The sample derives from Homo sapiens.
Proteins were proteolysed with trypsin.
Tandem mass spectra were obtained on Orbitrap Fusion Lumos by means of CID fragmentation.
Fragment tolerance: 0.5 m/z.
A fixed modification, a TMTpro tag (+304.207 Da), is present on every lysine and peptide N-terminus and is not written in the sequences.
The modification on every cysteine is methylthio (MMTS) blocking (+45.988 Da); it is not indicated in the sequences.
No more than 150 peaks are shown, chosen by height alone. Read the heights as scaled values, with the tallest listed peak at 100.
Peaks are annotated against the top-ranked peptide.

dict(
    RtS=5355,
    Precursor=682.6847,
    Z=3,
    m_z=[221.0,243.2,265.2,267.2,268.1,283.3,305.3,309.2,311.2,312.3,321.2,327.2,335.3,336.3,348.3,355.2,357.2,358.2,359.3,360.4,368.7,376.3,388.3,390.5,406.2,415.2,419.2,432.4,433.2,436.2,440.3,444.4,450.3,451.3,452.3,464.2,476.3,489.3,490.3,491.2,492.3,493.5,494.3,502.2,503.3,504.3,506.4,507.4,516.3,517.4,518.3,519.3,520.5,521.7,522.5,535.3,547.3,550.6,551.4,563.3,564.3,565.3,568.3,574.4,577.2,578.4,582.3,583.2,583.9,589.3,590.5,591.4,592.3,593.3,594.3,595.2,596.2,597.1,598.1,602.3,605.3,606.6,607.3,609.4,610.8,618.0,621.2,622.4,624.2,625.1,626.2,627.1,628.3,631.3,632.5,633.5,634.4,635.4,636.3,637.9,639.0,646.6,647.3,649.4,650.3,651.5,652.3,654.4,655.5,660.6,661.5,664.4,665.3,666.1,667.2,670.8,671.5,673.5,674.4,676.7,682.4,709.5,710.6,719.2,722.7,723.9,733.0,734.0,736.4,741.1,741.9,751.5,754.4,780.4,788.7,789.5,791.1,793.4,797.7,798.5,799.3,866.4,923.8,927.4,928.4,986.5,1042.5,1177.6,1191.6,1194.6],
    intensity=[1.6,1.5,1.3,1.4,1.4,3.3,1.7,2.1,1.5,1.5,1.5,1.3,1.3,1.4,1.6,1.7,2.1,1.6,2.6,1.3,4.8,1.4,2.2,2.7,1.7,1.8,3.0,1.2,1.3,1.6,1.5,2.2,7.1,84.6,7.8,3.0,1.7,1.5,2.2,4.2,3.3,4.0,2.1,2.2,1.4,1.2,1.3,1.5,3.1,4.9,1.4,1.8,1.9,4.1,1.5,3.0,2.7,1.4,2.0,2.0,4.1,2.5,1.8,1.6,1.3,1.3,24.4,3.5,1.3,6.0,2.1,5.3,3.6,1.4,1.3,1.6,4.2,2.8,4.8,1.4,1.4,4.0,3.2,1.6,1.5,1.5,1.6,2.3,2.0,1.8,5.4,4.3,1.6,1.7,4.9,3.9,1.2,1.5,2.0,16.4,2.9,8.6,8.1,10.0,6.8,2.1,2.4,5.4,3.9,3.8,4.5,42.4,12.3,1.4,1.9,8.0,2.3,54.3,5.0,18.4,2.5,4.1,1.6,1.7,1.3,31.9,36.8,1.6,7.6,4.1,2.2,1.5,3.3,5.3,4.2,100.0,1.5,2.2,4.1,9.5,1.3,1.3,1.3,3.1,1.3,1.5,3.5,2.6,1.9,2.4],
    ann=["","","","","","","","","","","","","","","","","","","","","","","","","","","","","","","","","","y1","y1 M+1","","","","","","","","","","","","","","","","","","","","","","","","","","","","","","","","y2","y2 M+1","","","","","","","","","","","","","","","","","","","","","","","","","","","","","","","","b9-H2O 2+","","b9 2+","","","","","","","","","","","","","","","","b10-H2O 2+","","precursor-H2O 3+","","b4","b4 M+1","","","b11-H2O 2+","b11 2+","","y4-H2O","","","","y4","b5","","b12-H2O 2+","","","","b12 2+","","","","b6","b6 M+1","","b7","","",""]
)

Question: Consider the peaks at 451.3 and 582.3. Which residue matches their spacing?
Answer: Observed difference: 131.0. Matching residue: methionine (M). Residue mass: 131.0.

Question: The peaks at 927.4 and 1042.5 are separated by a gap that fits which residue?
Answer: That is a gap of 115.1, so it matches aspartate (D) (residue mass 115.0).

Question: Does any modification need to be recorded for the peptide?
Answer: None to report.

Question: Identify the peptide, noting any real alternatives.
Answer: GLYAAFDCTATMK
Chance of being right: 99%

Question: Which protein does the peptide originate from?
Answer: Pyruvate carboxylase, mitochondrial (PC, P11498), residues 843 to 855.

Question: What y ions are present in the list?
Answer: y1, y2 and y4.

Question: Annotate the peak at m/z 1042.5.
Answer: m/z 1042.5 is assigned as b7, that is, the first 7 residues (GLYAAFD), charge 1+.

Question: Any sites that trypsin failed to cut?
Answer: None.